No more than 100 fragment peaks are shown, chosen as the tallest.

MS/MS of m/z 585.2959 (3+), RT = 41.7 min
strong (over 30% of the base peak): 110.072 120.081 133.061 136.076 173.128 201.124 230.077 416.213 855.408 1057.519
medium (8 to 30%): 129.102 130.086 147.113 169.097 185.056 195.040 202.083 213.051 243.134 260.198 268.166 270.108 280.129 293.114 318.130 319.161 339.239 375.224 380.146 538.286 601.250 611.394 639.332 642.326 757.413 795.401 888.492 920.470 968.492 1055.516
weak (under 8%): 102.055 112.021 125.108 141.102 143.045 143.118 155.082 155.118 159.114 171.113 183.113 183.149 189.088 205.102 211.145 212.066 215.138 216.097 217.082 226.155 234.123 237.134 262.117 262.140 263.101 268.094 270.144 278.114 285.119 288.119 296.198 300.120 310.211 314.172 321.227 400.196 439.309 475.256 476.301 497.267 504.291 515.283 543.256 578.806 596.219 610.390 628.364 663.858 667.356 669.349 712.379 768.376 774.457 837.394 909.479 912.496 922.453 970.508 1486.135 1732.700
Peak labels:
102.055,Imm-E
110.072,Imm-H
129.102,y1-H2O
130.086,y1-NH3
136.076,Imm-Y
147.113,y1
202.083,a2
212.066,b2-H2O
213.051,b2-NH3
230.077,b2
262.140,y2
268.166,internal PAV
270.108,internal PGD
270.144,internal TPA
310.211,internal IVP
319.161,y3
400.196,internal VHY
416.213,y4
475.256,y13³⁺
497.267,y5-H2O
504.291,internal PAVVH
515.283,y5
543.256,internal HYEI
578.806,y10²⁺
628.364,y6
663.858,y12²⁺
667.356,internal PAVVHY
712.379,y13²⁺
757.413,y7
920.470,y8
1057.519,y9
Candidate: DNTPAVVHYEIVPGDK, confident
Mods: none; Calculated mass: 1752.8683 Da; Backbone bonds with an ion: 13 of 15; Precursor neutral mass: 1752.866 Da; Order taken from the database: D1-N2, A5-V6
Probable second peptide in the scan: LSISETYDLK/2 at m/z 584.81, with b2 201.124, y2 260.198, y3 375.224, y4 538.286, y5 639.332, y6 768.376, y7 855.408, y8 968.492

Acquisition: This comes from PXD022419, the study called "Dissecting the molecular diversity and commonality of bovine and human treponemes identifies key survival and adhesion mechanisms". Peptides were generated by digestion with trypsin. Acquisition was done on Q Exactive.